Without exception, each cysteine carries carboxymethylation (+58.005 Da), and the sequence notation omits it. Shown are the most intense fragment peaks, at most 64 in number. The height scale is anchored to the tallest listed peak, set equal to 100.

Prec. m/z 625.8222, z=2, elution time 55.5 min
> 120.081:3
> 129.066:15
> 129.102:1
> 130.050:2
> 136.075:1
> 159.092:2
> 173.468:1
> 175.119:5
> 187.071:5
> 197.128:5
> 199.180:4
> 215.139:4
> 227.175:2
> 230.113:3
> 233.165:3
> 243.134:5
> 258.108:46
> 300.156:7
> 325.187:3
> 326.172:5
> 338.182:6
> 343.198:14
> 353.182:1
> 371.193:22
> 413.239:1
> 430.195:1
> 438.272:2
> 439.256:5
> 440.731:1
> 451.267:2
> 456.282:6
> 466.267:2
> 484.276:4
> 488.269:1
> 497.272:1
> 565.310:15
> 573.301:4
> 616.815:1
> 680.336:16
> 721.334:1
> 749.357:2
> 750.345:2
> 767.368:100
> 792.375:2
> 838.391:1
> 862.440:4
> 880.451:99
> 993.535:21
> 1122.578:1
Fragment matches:
175.119 y1 +R
338.182 y2 +Y
451.267 y3 +I
565.310 y4 +N
680.336 y5 +D
767.368 y6 +S
880.451 y7 +L
440.731 y7^2+
993.535 y8 +I
497.272 y8^2+
1122.578 y9 +E
129.066 b2 +AG
258.108 b3 +E
371.193 b4 +I
484.276 b5 +L
749.357 y6-H2O
750.345 y6-NH3
862.440 y7-H2O
488.269 y8-H2O^2+
353.182 b4-H2O
466.267 b5-H2O
230.113 a3
343.198 a4
456.282 a5
616.815 parent-H2O^2+
187.071 int. GE
199.180 int. IL-CO
215.139 int. EI-CO
227.175 int. IL
243.134 int. EI
300.156 int. GEI
413.239 int. GEIL
430.195 int. LSDN
136.075 immonium Y
Possible identities:
1. AGEILSDNIYR | secure
Mods: none
Error: -0.3 ppm
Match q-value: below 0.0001
Measured neutral mass: 1249.630 Da
Order not shown by the fragments: A1-G2

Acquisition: Species of origin: Sus scrofa. Proteins were proteolysed with trypsin. The spectra were recorded on Orbitrap Fusion.